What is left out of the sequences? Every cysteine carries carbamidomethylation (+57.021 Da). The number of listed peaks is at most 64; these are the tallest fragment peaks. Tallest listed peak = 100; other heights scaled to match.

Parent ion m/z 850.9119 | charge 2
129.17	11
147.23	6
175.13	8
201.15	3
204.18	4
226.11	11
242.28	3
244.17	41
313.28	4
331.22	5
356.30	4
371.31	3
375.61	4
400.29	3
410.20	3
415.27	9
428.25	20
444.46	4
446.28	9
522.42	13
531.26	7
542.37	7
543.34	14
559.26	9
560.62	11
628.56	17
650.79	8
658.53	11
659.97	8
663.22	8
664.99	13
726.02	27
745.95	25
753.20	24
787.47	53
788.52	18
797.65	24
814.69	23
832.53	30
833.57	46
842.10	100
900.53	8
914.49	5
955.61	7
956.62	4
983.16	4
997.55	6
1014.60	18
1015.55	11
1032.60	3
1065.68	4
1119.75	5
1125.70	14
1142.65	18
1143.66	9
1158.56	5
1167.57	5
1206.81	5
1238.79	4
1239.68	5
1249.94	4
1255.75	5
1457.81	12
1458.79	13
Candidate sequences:
1) ENSDIQNIEDKGNPK	0.99
Calculated mass: 1699.8013 Da | Precursor error: +4.7 ppm | Matched intensity: 58% | Backbone bonds with an ion: 11 of 14 | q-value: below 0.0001 | From protein: Nuclear pore complex protein NUP133 (NUP133, F4IGA5) | Position in protein: 557-571 | Species: Arabidopsis thaliana | Neutral mass: 1699.809 Da | Order taken from the database: E1-N2, G12-P14
Peak annotations: 147.23 -> y1 +K, 415.27 -> y4 +GNP, 543.34 -> y5 +K, 658.53 -> y6 +D, 787.47 -> y7 +E, 900.53 -> y8 +I, 1014.60 -> y9 +N, 1142.65 -> y10 +Q, 1255.75 -> y11 +I, 628.56 -> y11++, 1457.81 -> y13 +SD, 331.22 -> b3 +ENS, 446.28 -> b4 +D, 559.26 -> b5 +I, 914.49 -> b8 +QNI, 1158.56 -> b10 +ED, 129.17 -> y1-H2O, 997.55 -> y9-NH3, 1125.70 -> y10-NH3, 1238.79 -> y11-NH3, 226.11 -> b2-H2O, 313.28 -> b3-H2O, 428.25 -> b4-H2O, 542.37 -> b5-NH3, 531.26 -> a5, 244.17 -> b2 or y2, 842.10 -> precursor-H2O++, 788.52 -> y7 M+1, 1015.55 -> y9 M+1, 1143.66 -> y10 M+1, 1458.79 -> y13 M+1

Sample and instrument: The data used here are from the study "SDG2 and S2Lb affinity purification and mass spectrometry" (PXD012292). The origin of the sample is Arabidopsis thaliana. Recorded for this sample: material: seedlings; time: 10 days old. Proteins were subjected to digestion with trypsin. Data acquired on Orbitrap Fusion. Low-resolution MS/MS; allow 0.5 m/z on fragment masses.